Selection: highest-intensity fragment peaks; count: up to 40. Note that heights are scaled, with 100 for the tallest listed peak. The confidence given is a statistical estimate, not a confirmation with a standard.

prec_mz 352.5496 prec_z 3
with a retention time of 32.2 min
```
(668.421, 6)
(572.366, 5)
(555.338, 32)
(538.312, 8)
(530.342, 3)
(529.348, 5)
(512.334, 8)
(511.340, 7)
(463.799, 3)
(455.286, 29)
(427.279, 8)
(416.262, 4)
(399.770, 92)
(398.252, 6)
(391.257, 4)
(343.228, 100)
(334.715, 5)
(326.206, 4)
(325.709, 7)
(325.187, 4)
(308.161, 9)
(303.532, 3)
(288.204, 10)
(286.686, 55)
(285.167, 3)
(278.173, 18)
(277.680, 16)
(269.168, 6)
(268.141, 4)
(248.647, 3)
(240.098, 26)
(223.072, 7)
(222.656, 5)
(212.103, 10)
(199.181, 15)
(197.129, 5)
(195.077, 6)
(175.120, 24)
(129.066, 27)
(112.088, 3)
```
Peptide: EQLIQRLR 0.99
Molecular formula: C45H82N16O13
Theoretical neutral mass: 1054.6247 Da
Matched intensity: 74%
Bonds covered: 7 of 7
Source protein: Golgin subfamily A member 4 (GOLGA4, Q13439)
Location: 137-144
Residues whose order the peaks leave open: none
Identified fragments: 112.088 R-NH3 immonium; 175.120 y1; 222.656 y3^2; 240.098 b2-H2O; 278.173 y4-NH3^2; 285.167 QR internal; 286.686 y4^2; 288.204 y2; 334.715 y5-NH3^2; 343.228 y5^2; 391.257 y6-NH3^2; 398.252 IQR internal; 399.770 y6^2; 427.279 y3-NH3; 455.286 y7-NH3^2; 463.799 y7^2; 511.340 LIQR internal; 555.338 y4-NH3; 572.366 y4; 668.421 y5-NH3

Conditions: Material from Homo sapiens was analysed. Cleaved with trypsin. Fragmentation = HCD.